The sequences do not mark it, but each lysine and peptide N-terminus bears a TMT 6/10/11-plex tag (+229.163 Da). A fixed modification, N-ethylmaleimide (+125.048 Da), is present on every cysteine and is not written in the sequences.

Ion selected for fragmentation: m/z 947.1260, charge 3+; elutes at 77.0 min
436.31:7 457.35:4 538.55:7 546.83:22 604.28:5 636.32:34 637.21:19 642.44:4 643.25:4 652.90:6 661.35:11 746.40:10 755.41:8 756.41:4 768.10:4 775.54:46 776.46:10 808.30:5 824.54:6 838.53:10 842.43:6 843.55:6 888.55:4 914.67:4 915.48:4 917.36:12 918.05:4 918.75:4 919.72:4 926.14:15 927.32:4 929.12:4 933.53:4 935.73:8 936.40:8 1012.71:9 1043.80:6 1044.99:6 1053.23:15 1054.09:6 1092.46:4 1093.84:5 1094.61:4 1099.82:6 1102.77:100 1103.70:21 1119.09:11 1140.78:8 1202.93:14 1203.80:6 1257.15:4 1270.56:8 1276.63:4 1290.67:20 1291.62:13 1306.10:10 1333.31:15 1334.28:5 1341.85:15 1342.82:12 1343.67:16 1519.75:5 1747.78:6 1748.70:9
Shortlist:
#1 ACLISLGYDVENDRQGDAEFNR (near certain)
Modified residues: only the fixed ones
Elemental formula: C118[13C]4H188N33[15N]O42S
Theoretical neutral mass: 2838.3446 Da
Error: +4.1 ppm
Cleavages seen: 13 of 21
Source protein: Alpha-actinin-4 (Actn4, P57780)
Peak labels:
1102.77 → b17++
775.54 → y13++
636.32 → y5+
546.83 → y9++
1290.67 → b9+
637.21 → y5+ M+1
1333.31 → b21++
1202.93 → b19++
1291.62 → b9+ M+1
661.35 → y11++
1012.71 → b7+
1270.56 → y21++
755.41 → b4+
936.40 → y8+
436.31 → y3+
1747.78 → b13+
842.43 → b5+
1099.82 → y19++
808.30 → y7+
914.67 → y15++
1092.46 → y9+
756.41 → b4+ M+1
642.44 → b3+

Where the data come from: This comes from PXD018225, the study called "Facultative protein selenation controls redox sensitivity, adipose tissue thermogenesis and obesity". The sample under study is from Mus musculus. Peptides were produced with trypsin as the protease. Mass spectrometer LTQ Orbitrap Velos, fragmentation CID. Fragment m/z values are accurate only to about 0.5.